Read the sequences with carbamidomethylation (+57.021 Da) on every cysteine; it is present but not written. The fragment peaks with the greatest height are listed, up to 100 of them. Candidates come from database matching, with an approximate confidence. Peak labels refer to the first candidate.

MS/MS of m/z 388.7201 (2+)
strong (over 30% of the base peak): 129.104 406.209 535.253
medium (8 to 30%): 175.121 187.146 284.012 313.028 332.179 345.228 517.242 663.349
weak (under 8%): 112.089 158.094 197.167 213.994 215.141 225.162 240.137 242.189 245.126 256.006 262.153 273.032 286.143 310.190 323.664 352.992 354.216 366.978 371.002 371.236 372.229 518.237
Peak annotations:
175.121 → y1
262.153 → y2
406.209 → y4
535.253 → y5
663.349 → y6
332.179 → y6^2
242.189 → b2
371.236 → b3
158.094 → y1-NH3
245.126 → y2-NH3
517.242 → y5-H2O
323.664 → y6-NH3^2
225.162 → b2-NH3
112.089 → R-NH3 immonium
Putative peptide: IKEGSSR [probable]; alternatively LKEGSSR [unlikely]
Mods: none
Chemical formula: C31H57N11O12
Calculated monoisotopic mass: 775.4188 Da
Mass error: +8.8 ppm
Intensity explained: 55%
Precursor neutral mass: 775.426 Da

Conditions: Source organism: Homo sapiens. Digestion enzyme: trypsin. The technique used to fragment the peptides was HCD.